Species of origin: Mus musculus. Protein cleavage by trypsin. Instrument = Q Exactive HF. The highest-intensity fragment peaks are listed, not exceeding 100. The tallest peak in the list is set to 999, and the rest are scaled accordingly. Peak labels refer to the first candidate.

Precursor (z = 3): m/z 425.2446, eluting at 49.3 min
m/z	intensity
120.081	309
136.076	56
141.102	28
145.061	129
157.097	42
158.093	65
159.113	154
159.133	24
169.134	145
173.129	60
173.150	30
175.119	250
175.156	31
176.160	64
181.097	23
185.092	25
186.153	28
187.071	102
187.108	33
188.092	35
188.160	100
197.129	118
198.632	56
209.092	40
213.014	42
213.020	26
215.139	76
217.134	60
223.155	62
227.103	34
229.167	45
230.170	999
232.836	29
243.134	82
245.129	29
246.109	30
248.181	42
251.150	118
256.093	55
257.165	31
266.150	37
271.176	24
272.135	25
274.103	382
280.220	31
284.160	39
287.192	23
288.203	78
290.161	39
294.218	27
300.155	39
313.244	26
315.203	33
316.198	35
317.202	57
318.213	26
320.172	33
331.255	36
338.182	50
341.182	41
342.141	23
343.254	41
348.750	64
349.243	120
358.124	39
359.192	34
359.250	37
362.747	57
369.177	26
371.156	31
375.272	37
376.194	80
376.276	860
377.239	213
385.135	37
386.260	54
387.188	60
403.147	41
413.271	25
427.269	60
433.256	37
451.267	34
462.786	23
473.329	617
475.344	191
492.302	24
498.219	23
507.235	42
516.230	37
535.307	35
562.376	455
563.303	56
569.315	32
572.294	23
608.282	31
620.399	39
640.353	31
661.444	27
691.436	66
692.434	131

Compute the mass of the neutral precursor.
By the relation M = (m/z − 1.00728) × 3, M is 1272.712 Da.

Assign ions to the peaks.
145.061 is b2+, 230.170 is whole tag, 246.109 is a3+, 256.093 is b3-H2O+, 266.150 is int(PVS-H2O), 274.103 is b3+, 284.160 is int(PVS), 300.155 is int(GEI), 359.192 is a4+, 359.250 is y1-NH3+, 369.177 is b4-H2O+, 376.276 is y1+, 387.188 is b4+, 475.344 is y2+, 492.302 is y7-NH3++, 498.219 is b5-H2O+, 516.230 is b5+, 562.376 is y3+, 661.444 is y4+

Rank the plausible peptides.
SGEIEPVSVK(tmt)
Probability: 0.99

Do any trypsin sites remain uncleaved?
Missed sites: 0.

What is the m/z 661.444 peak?
mz=661.444; ion=y4+; description=the last 4 residues (VSVK), charge 1+

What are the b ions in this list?
b2, b3, b4 and b5.